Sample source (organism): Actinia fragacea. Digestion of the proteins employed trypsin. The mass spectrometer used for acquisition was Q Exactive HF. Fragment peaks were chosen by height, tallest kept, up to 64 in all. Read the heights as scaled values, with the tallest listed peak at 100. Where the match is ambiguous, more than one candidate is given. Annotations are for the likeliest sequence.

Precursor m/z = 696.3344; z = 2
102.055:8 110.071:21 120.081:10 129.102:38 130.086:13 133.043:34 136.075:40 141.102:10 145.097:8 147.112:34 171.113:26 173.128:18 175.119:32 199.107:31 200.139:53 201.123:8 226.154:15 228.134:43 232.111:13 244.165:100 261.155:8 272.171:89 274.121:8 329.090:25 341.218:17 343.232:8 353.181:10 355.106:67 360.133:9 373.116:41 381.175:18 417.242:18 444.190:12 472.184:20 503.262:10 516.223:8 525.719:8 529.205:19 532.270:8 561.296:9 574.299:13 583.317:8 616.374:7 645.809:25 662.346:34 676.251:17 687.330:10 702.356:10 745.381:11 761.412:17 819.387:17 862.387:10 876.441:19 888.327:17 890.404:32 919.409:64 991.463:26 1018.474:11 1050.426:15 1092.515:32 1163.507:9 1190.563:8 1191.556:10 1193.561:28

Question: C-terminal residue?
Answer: Arginine (R).

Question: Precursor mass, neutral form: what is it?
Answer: A neutral mass of 1390.654 Da follows from (m/z − 1.00728) × 2.

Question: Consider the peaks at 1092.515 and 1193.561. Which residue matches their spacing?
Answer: Subtraction gives 101.046, which matches the residue mass of threonine (T) (101.048).

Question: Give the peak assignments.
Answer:
mz,ion
175.119,y1+ +R
417.242,y3+ +LE
561.296,y5+ +SG
662.346,y6+ +T
761.412,y7+ +V
876.441,y8+ +D
991.463,y9+ +D
1092.515,y10+ +T
1193.561,y11+ +T
645.809,y12++ +P
199.107,b2+ +TP
516.223,b5+ +TTD
171.113,a2+
687.330,prec-H2O++
102.055,imm E

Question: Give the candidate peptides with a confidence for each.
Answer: {"TPTTDDVTSGLER": "confident"}

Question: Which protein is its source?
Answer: Uncharacterized protein LOC116303790 (LOC116303790, A0A6P8IQA1, Actinia tenebrosa), residues 31 to 43.

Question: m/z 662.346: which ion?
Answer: mz=662.346; ion=y6+; description=the last 6 residues (TSGLER), charge 1+